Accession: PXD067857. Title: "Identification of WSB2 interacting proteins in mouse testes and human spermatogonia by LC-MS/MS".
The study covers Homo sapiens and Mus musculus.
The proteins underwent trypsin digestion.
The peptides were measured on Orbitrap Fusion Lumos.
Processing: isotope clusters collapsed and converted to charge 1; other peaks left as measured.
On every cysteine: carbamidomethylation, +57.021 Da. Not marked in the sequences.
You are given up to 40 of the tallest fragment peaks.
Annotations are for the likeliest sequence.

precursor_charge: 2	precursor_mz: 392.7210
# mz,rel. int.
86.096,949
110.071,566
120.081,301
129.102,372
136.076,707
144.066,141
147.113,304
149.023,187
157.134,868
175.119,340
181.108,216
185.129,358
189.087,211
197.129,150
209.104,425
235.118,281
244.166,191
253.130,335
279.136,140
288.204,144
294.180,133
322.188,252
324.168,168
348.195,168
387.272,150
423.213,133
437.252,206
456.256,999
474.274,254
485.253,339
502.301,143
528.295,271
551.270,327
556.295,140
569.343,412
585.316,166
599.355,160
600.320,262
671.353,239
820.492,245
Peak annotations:
253.13	y2
324.17	y3
437.25	y4
600.32	y5
671.35	y6
185.13	b2
348.20	b3
235.12	y2-H2O
157.13	a2
322.19	internal IAH
485.25	internal YIAH
86.10	imm(L/I)
110.07	imm(H)
136.08	imm(Y)
Possible sequences: {"LAYIAHP": "98%"}
Mods: none
Molecular formula: C38H57N9O9
Precursor error: -0.6 ppm
Intensity explained: 46%
Bond coverage: 5 of 6
Protein match: Large ribosomal subunit protein eL29 (RPL29, P47914)
Location: 96-102
Organism: Homo sapiens
Precursor neutral mass: 783.427 Da
Specificity: one end was not made by the enzyme
Residues whose order the peaks leave open: H6-P7